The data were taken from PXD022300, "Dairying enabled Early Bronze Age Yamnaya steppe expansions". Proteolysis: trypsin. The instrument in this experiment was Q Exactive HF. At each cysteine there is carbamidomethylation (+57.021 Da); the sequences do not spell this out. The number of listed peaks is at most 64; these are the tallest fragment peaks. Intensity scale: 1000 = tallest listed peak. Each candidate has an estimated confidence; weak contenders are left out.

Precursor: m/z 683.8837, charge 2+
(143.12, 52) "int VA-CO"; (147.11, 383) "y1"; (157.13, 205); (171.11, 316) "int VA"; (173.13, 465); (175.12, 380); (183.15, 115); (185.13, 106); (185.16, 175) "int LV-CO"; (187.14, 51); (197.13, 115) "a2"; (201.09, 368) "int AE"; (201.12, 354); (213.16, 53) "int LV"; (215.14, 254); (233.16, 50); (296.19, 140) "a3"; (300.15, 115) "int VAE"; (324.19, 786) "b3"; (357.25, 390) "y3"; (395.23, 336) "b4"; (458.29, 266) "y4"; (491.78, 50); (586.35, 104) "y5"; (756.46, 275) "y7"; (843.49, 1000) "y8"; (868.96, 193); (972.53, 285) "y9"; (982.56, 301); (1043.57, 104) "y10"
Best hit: [Gln->pyro-Glu]-QLVAESGIQTPIK (near certain, 99%)
PTMs: cyclisation to pyroglutamate on the N-terminus
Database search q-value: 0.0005
Order taken from the database: Q1-V3, G7-I8, P11-I12